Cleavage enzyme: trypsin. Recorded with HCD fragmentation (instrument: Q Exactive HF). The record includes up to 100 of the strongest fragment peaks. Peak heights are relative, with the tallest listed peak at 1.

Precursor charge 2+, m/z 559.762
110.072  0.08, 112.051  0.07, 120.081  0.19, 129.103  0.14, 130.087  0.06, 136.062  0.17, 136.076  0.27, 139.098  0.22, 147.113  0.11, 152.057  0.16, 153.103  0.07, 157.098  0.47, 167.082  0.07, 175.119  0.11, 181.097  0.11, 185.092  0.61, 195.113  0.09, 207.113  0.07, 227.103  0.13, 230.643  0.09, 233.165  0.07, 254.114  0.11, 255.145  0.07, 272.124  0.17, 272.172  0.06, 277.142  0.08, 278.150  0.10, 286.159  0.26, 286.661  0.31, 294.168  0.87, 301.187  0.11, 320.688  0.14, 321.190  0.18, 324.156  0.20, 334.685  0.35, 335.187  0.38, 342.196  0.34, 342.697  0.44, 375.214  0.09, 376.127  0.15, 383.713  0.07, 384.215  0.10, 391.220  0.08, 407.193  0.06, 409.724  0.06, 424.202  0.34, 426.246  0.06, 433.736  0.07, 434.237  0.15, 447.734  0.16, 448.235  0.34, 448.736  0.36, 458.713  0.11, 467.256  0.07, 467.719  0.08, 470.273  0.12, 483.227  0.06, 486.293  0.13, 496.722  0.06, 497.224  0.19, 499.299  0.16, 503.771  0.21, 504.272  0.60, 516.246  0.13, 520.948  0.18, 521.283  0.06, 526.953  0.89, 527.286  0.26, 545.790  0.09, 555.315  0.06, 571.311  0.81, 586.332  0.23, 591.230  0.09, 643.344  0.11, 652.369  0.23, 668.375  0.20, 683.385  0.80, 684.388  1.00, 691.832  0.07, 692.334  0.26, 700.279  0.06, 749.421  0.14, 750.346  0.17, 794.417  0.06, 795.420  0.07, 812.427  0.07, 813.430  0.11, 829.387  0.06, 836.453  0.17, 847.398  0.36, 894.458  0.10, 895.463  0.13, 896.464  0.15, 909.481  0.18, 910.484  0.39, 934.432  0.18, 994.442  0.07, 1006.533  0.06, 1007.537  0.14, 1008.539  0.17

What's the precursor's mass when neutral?
Neutral mass: 1117.509 Da; formula: (m/z − 1.00728) × 2.

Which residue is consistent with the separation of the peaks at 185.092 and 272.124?
Gap 87.032: serine (S), residue mass 87.032.

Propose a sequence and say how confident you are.
* SPSPPS(+79.97)PLEK, probability 0.99

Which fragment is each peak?
y1-H2O 129.103, y1-NH3 130.087, y1 147.113, a2 157.098, b2-H2O 167.082, b2 185.092, b3-H2O 254.114, b3 272.124, y7-H3PO4^2 375.214, y7^2 424.202, y8-H2O^2 458.713, y9-H3PO4^2 467.256, y8^2 467.719, y4 486.293, y9^2 516.246, y5-H3PO4 555.315, y6-H3PO4 652.369, y7-H3PO4 749.421, y6 750.346, y7-H2O 829.387, y8-H3PO4 836.453, y7 847.398, y8 934.432

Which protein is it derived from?
Microtubule-associated protein 1B (MAP1B, P46821), residues 1260 to 1269.

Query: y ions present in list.
y1, y4, y6, y7, y8 and y9.

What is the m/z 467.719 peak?
m/z 467.719 is due to y8^2, that is, the last 8 residues (SPPSPLEK), charge 2+.